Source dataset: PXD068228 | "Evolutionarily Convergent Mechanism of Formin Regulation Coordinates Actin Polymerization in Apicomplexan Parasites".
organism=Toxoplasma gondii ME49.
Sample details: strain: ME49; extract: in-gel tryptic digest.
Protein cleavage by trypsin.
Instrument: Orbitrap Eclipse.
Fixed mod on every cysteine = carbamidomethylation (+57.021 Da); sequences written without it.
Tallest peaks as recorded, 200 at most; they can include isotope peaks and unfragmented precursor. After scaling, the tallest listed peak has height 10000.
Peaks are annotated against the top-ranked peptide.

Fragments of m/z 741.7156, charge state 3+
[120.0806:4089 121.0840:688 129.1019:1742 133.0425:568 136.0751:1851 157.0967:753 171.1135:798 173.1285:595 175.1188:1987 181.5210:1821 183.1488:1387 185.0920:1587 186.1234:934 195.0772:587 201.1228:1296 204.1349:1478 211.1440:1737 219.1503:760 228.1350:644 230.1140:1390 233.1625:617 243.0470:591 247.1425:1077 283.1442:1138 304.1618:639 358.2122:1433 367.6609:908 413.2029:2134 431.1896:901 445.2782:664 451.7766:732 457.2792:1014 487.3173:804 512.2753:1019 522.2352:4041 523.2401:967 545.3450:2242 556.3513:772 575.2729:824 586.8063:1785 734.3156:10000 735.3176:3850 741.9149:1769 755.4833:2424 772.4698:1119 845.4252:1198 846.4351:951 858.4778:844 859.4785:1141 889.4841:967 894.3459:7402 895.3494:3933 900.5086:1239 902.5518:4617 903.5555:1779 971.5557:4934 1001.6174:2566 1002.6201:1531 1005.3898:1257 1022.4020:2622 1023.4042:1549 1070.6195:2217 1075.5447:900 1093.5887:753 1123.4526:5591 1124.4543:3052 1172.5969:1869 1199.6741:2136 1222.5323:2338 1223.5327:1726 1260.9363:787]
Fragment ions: [(175.1188, "y1"), (304.1618, "y2"), (522.2352, "y4"), (734.3156, "y6"), (367.6609, "y6^2"), (894.3459, "y7"), (1022.4020, "y8"), (1123.4526, "y9"), (1222.5323, "y10"), (186.1234, "b2"), (545.3450, "b5"), (755.4833, "b7"), (902.5518, "b8"), (451.7766, "b8^2"), (1001.6174, "b9"), (173.1285, "int(VT-CO)"), (183.1488, "int(LP-CO)"), (201.1228, "int(VT)"), (211.1440, "int(LP)"), (219.1503, "int(FV-CO)"), (230.1140, "int(TQ)"), (247.1425, "int(FV)"), (358.2122, "int(PIF)"), (457.2792, "int(FVLP)"), (556.3513, "int(PIFVV)"), (120.0806, "imm(F)"), (133.0425, "imm(C(cam))"), (121.0840, "imm(F) isotope"), (523.2401, "y4 isotope"), (735.3176, "y6 isotope"), (895.3494, "y7 isotope"), (903.5555, "b8 isotope"), (1002.6201, "b9 isotope"), (1023.4042, "y8 isotope"), (1124.4543, "y9 isotope"), (1223.5327, "y10 isotope")]
Matches:
  GKFVLPIFVVTQCPDSMER | 99%
Modified residues: only the fixed ones
Calculated monoisotopic mass: 2222.1228 Da
Precursor error: +1.0 ppm
Share of listed intensity explained: 65%
Bonds covered: 12 of 18
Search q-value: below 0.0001